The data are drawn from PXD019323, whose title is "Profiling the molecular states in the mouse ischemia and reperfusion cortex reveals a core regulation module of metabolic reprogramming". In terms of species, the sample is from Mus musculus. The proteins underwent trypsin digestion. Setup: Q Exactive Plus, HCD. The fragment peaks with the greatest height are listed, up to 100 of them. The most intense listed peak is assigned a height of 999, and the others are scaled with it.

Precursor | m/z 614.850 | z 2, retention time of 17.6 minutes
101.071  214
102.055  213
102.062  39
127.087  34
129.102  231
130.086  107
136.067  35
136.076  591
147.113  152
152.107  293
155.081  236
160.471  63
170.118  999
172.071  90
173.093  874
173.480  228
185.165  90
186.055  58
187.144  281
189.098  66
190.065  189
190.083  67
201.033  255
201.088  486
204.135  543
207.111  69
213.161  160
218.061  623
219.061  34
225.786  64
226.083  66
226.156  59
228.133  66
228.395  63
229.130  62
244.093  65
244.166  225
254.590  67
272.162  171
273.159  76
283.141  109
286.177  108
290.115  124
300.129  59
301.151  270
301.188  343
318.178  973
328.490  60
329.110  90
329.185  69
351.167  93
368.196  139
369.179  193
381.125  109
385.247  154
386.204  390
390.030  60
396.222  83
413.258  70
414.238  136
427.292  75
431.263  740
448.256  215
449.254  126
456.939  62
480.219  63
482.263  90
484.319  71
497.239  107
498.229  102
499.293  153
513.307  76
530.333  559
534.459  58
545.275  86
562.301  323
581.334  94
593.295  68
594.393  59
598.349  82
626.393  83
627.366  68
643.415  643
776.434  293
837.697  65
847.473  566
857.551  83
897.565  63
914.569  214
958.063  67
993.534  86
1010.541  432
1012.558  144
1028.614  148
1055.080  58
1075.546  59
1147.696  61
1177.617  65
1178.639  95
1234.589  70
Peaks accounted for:
147.11 → y1 +K
204.14 → y2 +G
318.18 → y3 +N
431.26 → y4 +I
530.33 → y5 +V
643.42 → y6 +L
857.55 → y7 +K[+86.0368]
914.57 → y8 +G
1028.61 → y9 +N
201.09 → b2 +AE
129.10 → y1-H2O
130.09 → y1-NH3
301.15 → y3-NH3
414.24 → y4-NH3
513.31 → y5-NH3
626.39 → y6-NH3
173.09 → a2
385.25 → int GK[+86.0368]L
386.20 → int NGK[+86.0368]
427.29 → int K[+86.0368]LV
102.06 → imm. E
Rank 1: AENGK[+86.0368]LVINGK (prob. 0.90)
Theoretical neutral mass: 1227.6823 Da; Order not fixed by the main ion series: A1-E2